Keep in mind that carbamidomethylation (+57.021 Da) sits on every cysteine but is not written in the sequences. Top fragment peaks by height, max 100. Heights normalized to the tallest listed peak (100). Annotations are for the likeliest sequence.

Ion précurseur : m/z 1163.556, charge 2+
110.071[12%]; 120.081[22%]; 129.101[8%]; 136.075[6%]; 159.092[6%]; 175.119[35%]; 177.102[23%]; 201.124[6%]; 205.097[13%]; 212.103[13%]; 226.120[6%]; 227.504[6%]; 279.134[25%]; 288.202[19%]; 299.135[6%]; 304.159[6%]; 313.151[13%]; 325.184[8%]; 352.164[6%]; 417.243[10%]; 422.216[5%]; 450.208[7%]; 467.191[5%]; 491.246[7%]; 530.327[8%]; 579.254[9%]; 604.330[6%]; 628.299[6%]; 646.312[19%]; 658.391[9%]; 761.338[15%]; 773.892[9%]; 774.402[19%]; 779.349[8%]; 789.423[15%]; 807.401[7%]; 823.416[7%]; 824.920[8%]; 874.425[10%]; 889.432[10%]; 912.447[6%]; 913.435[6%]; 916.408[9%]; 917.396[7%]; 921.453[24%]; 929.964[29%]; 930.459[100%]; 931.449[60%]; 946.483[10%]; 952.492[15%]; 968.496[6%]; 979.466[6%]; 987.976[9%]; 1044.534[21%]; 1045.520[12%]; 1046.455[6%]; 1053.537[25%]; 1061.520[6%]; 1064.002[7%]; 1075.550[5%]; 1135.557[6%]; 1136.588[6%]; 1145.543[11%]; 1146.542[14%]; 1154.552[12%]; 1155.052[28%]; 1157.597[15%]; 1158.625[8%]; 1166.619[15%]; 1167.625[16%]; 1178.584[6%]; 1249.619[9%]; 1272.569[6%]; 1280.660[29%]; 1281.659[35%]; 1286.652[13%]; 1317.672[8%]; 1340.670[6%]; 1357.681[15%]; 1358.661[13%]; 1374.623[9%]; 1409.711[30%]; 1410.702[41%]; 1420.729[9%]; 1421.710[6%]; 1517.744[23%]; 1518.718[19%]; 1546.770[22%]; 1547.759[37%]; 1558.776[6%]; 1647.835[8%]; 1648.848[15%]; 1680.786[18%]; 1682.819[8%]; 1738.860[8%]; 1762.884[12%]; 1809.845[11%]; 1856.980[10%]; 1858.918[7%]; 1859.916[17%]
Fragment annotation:
  175.12 y1 +R
  288.20 y2 +L
  761.34 y6
  874.43 y7 +L
  931.45 y8 +G
  1044.53 y9 +L
  1157.60 y10 +L
  1286.65 y11 +E
  1357.68 y12 +A
  1517.74 y13 +C
  1809.85 y15 +EY
  646.31 b6
  1680.79 b15
  913.44 y8-H2O
  1340.67 y12-NH3
  299.14 b3-H2O
  628.30 b6-H2O
  1547.76 b14-H2O
  1154.55 p-H2O^2
  1155.05 p-NH3^2
  136.08 Y immonium
Plausible peptides: {"STQSLEYCAELLGLDQDDLR": "fairly confident, 90%"}
Residues whose order the peaks leave open: S1-L5, Q16-D18
Another precursor seems to contribute: GFFDPNTHENLTYMQLLER, charge 2, m/z 1163.04; its peaks: b2 205.10, y2 304.16, b3 352.16, y3 417.24, b4 467.19, y4 530.33, y5 658.39, y6 789.42, y7 952.49, y8 1053.54, y9 1166.62, b11 1272.57, y10 1280.66, y11 1409.71, y12 1546.77, y15 1858.92

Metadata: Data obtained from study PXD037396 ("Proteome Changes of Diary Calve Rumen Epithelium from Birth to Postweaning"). The biological material was derived from Bos taurus. Sample conditions: strain: Holstein; material: rumen epithelium. Protein digestion was performed with trypsin. Mass spectrometer: Q Exactive HF. Fragmentation method: HCD.